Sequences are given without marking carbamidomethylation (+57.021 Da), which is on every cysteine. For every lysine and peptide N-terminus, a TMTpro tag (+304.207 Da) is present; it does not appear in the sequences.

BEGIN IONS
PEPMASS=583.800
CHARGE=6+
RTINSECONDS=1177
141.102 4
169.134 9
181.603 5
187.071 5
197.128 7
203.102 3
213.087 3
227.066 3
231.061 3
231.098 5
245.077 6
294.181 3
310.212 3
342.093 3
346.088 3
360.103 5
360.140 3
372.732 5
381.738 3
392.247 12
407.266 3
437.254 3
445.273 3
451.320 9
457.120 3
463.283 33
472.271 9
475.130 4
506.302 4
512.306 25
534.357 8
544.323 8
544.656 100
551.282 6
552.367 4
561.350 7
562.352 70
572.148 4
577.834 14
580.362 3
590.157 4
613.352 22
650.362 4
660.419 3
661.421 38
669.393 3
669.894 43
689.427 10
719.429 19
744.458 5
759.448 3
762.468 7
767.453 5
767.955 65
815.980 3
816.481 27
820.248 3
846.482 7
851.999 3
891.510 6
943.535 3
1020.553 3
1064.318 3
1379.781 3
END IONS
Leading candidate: SAVVTEEDDDDEDAAPPVIAPRPDHTK (99%)
Modified residues: only the fixed ones; Calculated monoisotopic mass: 3496.7455 Da; Matched intensity: 85%; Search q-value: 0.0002; Protein match: Serine/threonine-protein kinase PAK 2 (Pak2, Q8CIN4); Organism: Mus musculus; Precursor neutral mass: 3496.756 Da; Stretches of unproven order: D8-A14, P21-D24
Peak assignments: internal PV-CO = 169.134 | internal DA = 187.071 | internal PV = 197.128 | internal TE-CO = 203.102 | internal PD = 213.087 | internal ED-H2O = 227.066 | internal DD = 231.061 | internal TE = 231.098 | internal ED = 245.077 | internal PPV = 294.181 | internal PVI = 310.212 | internal EDD-H2O = 342.093 | internal DDD = 346.088 | internal EDD = 360.103 | internal TEE = 360.140 | b1 = 392.247 | internal PPVI = 407.266 | b2-H2O = 445.273 | y1 = 451.320 | b2 = 463.283 | internal EDDD = 475.130 | y11³⁺ = 512.306 | a3 = 534.357 | y12³⁺ = 544.656 | y2 = 552.367 | b3 = 562.352 | y7²⁺ = 577.834 | y8²⁺ = 613.352 | b4 = 661.421 | y9²⁺ = 669.894 | y3 = 689.427 | y10²⁺ = 719.429 | b5-H2O = 744.458 | y11-NH3²⁺ = 759.448 | b5 = 762.468 | y11²⁺ = 767.955 | y12²⁺ = 816.481 | y13²⁺ = 851.999 | b6 = 891.510 | b7 = 1020.553

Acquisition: Origin (species): Mus musculus. The sample: multiplex: pooled TMTpro-16plex channels of mixed experimental conditions. Proteolysis: trypsin. Instrument: Orbitrap Eclipse, HCD.